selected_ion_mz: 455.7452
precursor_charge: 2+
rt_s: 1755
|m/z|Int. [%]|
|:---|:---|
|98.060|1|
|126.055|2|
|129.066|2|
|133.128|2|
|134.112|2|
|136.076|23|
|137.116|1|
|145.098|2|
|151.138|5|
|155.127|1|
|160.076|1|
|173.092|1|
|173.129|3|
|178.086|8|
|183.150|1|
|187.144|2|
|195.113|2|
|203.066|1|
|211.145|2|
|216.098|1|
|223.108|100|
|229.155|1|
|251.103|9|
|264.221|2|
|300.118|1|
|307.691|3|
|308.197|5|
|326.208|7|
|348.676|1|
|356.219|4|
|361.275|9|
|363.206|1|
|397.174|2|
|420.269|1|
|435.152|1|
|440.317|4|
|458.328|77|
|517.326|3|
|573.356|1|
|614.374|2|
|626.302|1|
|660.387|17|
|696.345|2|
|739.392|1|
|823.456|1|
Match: SYSDPPLK[Label:2H(4)]
Posterior probability: 0.99
Next best: -
Mods: a SILAC label on K8
Calculated monoisotopic mass: 909.4746 Da
Precursor mass error: +1.4 ppm
Bond coverage: 7 of 7
Protein match: Heterogeneous nuclear ribonucleoprotein F (HNRNPF, P52597)
Location: 193-200
Observed mass: 909.476 Da
Ion assignments:
  133.128 y1-H2O
  134.112 y1-NH3
  136.076 Y immonium
  151.138 y1
  183.150 int PL-CO
  195.113 int PP
  203.066 int SD
  211.145 int PL
  223.108 a2
  251.103 b2
  264.221 y2
  300.118 int SDP
  308.197 int PPL
  361.275 y3
  397.174 int SDPP
  435.152 b4-H2O
  440.317 y4-H2O
  458.328 y4
  573.356 y5
  660.387 y6
  823.456 y7

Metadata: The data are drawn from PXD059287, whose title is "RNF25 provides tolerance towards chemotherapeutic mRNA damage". The sample was prepared from Homo sapiens. The sample: strain: HAP1; material: cells; dose: 5 µM; time: 4 hours; extract: diGly (ubiquitin remnant) peptide enrichment. Enzyme used for proteolysis: trypsin. Mass spectrometer: Q Exactive Plus. Fragmentation method: HCD.